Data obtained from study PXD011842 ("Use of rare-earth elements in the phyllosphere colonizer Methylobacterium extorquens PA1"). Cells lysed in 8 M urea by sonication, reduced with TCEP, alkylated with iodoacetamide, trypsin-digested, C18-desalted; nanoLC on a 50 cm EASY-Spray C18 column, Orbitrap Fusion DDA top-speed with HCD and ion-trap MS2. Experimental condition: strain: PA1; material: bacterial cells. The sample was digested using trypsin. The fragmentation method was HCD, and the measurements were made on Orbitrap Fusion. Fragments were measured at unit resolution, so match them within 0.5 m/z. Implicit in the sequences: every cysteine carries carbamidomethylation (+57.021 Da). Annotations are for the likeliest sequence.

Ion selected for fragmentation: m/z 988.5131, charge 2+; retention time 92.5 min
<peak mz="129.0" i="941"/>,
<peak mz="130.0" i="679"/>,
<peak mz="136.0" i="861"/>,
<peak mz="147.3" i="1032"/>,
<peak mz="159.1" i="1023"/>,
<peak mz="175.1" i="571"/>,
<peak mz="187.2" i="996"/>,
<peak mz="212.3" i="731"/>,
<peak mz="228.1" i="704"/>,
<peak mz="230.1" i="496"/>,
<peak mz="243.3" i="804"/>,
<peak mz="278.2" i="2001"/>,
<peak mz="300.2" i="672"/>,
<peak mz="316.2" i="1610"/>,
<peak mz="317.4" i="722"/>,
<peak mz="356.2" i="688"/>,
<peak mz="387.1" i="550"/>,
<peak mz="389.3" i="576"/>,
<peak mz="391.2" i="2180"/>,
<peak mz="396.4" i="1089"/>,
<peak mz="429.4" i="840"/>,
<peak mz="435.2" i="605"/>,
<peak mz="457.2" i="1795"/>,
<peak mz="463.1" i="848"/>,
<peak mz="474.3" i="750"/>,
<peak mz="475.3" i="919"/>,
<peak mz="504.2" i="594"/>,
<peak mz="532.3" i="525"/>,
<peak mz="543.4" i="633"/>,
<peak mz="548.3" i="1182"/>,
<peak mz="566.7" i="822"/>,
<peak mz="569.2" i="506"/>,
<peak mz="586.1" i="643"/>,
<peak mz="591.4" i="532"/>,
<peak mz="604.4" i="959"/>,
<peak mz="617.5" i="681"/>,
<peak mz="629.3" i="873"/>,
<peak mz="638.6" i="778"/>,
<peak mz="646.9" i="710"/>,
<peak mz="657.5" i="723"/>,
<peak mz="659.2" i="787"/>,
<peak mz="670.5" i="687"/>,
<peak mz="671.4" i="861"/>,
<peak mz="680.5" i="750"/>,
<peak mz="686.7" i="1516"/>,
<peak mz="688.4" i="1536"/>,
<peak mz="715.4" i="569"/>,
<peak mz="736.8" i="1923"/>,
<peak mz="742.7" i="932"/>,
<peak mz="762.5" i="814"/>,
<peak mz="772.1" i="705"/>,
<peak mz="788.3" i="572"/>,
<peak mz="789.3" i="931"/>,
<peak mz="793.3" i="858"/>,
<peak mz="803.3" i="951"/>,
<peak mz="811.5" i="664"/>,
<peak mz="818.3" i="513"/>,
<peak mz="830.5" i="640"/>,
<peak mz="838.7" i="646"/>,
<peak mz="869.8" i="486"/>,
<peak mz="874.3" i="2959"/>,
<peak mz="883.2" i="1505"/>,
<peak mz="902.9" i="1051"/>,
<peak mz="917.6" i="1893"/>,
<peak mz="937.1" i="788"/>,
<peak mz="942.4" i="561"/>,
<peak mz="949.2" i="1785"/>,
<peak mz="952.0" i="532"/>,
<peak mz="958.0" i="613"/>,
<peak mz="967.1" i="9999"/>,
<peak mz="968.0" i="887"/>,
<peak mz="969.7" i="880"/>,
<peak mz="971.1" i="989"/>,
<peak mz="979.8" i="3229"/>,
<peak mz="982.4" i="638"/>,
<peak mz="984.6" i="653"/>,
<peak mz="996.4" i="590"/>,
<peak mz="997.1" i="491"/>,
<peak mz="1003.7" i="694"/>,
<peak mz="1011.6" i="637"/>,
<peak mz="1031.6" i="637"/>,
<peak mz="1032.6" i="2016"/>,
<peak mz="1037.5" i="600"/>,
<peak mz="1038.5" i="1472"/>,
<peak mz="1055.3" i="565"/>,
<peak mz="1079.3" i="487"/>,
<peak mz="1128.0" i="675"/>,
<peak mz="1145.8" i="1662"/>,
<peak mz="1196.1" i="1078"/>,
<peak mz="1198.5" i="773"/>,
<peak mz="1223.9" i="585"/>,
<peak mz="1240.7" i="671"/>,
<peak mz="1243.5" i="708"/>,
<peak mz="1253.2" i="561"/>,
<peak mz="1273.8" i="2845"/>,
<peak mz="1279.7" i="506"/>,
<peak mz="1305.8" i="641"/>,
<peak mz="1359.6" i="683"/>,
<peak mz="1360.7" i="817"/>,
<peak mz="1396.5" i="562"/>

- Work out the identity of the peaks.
  y1 +K at 147.3; y2 +M at 278.2; y3 +I at 391.2; y4 +L at 504.2; y5 +L at 617.5; y8 +GQD at 917.6; y9 +D at 1032.6; y10 +I at 1145.8; y11 +K at 1273.8; y15²⁺ at 830.5; y16²⁺ +S at 874.3; b1 +[Carbamyl]-W at 230.1; b4 +SGT at 475.3; b5 +E at 604.4; b12 at 1359.6; y1-H2O at 129.0; y13-H2O²⁺ at 742.7; b3-H2O at 356.2; b4-H2O at 457.2; a9 at 1031.6; prec-H2O²⁺ at 979.8; imm(W) at 159.1

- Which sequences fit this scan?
  [Carbamyl]-WSGTEVKIDGQDLLIMK
P(correct): 90%

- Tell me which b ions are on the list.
  b1, b4, b5 and b12.

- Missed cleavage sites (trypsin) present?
  1; cleavage was missed after K7.